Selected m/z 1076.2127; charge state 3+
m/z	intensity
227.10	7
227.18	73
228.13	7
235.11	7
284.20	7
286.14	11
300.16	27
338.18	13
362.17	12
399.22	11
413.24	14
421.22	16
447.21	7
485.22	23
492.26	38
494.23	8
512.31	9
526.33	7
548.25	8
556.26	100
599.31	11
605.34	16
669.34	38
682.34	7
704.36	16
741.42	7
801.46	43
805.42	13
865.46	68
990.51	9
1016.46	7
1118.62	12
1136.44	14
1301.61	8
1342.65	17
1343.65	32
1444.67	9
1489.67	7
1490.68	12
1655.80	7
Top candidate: ILIGEVTSVDISEEFAHEKLC(triox)PVLAM(ox)YR
Conf.: 40%
Measured neutral mass: 3225.616 Da
Labelled peaks:
227.10	7	?
227.18	73	b2+
228.13	7	?
235.11	7	?
284.20	7	int. LIG
286.14	11	int. GEV
300.16	27	int. IGE
338.18	13	y2+
362.17	12	?
399.22	11	int. IGEV
413.24	14	int. LIGE
421.22	16	y3-CH4SO+
447.21	7	?
485.22	23	y3+
492.26	38	y4-CH4SO+
494.23	8	?
512.31	9	?
526.33	7	b5+
548.25	8	?
556.26	100	y4+
599.31	11	?
605.34	16	y5-CH4SO+
669.34	38	y5+
682.34	7	?
704.36	16	?
741.42	7	?
801.46	43	y7-CH4SO+
805.42	13	?
865.46	68	y7+
990.51	9	?
1016.46	7	y8+
1118.62	12	?
1136.44	14	?
1301.61	8	y22++
1342.65	17	?
1343.65	32	?
1444.67	9	?
1489.67	7	?
1490.68	12	?
1655.80	7	?

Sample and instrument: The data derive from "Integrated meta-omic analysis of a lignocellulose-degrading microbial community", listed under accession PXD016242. Experimental condition: organism: SEM1b microbial consortium (Ruminiclostridium thermocellum, Coprothermobacter proteolyticus, Methanothermobacter thermautotrophicus and others); material: cells from culture; medium: spruce cellulose medium; time: 23 h. Digestion protease: trypsin. These are HCD spectra acquired on Q Exactive.